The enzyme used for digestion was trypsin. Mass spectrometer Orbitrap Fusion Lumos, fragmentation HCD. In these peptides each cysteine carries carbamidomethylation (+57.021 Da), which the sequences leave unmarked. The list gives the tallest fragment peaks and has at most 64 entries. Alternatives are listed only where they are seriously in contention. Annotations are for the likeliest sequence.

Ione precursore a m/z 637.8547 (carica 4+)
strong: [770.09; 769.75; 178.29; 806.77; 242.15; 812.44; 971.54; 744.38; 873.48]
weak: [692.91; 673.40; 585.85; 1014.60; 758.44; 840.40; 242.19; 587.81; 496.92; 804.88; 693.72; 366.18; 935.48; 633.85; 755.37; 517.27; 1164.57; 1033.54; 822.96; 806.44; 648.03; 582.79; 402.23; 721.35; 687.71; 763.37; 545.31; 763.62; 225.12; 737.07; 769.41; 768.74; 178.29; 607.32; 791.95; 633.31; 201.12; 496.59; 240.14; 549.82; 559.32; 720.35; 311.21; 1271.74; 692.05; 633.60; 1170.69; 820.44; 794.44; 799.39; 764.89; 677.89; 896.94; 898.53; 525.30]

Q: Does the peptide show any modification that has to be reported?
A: No, nothing to report.

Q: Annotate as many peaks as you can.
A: 201.12: internal-VT; 225.12: b2-NH3; 242.15: b2; 242.19: internal-IK; 366.18: internal-VEH; 402.23: b7++; 517.27: b9++; 545.31: y4; 582.79: b10++; 585.85: y10++; 607.32: b5; 633.60: parent-NH3++++; 633.85: parent-NH3++++ isotope; 648.03: y17+++; 673.40: y5; 692.91: y12++; 693.72: y18+++; 758.44: y13++; 769.75: y20+++; 770.09: y20+++ isotope; 812.44: y21+++; 822.96: y14++; 873.48: y15++; 971.54: y17++; 1014.60: y8; 1033.54: b9; 1164.57: b10; 1170.69: y10; 1271.74: y11

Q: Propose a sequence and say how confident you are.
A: IQVEHPVTEMITGVDLIKEQLR [99%]

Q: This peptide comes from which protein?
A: Biotin carboxylase (accC, Q8X9B6), residues 293 to 314.